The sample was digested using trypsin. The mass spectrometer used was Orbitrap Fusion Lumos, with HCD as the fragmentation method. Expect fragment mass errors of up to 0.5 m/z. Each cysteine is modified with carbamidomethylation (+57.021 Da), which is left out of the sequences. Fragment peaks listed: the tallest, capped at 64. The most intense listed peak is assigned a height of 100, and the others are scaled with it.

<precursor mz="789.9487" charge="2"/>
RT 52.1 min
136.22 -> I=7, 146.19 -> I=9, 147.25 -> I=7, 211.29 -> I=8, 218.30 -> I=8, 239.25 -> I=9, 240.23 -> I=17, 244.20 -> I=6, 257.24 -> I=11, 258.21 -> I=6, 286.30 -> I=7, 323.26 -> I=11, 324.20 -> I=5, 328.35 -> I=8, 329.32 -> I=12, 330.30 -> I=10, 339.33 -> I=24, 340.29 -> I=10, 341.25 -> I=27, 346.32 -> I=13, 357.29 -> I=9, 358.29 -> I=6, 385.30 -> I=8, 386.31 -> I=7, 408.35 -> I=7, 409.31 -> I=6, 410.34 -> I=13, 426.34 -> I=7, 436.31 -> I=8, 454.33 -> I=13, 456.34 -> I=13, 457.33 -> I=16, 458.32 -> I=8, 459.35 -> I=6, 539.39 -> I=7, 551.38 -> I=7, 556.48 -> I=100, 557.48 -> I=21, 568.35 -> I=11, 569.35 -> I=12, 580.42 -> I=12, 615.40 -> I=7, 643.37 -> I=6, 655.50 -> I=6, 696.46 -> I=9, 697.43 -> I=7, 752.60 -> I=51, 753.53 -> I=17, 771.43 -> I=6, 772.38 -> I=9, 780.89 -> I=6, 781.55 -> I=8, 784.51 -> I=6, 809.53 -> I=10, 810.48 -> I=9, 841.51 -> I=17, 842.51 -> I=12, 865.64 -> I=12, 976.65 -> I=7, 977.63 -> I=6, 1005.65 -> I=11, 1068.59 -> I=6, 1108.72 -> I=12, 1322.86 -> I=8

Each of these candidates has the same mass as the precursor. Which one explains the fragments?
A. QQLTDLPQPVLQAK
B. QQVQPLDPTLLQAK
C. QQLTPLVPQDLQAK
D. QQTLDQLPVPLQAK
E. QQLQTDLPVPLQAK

D; QQTLDQLPVPLQAK. Tally of matched b and y ions: 8 for A, 8 for B, 10 for C, 12 for D and 10 for E.

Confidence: 99%
What each peak is:
556.48 y5
752.60 y7
341.25 b3-NH3
557.48 y5 M+1
753.53 y7 M+1
240.23 b2-NH3
454.33 b4-NH3
346.32 y3
329.32 y3-NH3
1108.72 y10
569.35 b5-NH3
865.64 y8
257.24 b2
568.35 b5-H2O
1005.65 b9-H2O
809.53 b7-H2O
239.25 b2-H2O
696.46 b6-H2O
328.35 y3-H2O
218.30 y2
1322.86 y12
147.25 y1
976.65 y9-NH3
539.39 y5-NH3
358.29 b3
459.35 y4
655.50 y6